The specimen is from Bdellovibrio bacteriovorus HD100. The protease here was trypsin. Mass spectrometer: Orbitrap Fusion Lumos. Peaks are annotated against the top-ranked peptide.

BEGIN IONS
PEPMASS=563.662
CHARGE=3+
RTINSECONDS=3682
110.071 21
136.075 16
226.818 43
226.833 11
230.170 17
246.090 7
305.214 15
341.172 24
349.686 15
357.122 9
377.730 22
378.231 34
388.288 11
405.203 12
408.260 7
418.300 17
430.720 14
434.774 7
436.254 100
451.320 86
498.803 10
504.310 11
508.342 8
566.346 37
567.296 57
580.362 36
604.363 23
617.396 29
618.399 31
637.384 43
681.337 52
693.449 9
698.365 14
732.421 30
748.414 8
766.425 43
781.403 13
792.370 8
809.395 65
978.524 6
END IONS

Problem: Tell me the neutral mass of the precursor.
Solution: 1687.964 Da, which is the difference m/z − 1.00728 multiplied by 3.

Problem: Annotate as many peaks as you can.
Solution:
- 451.320: y1+
- 580.362: y2+
- 693.449: y3+
- 418.300: b1+
- 604.363: b3+
- 732.421: b4+
- 978.524: b6-H2O+
- 136.075: imm. Y
- 305.214: cleaved tag

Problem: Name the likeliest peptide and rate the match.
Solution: (tmtpro)-IGEQYTIEK(tmtpro)
Certainty: 0.99
Next best: none close
Likely co-fragmented peptide: (tmtpro)-MMNQIEADK(tmtpro)/3 at m/z 563.30, with y2+ 566.346, b2+ 567.296, y3+ 637.384, b3+ 681.337, y4+ 766.425, b4+ 809.395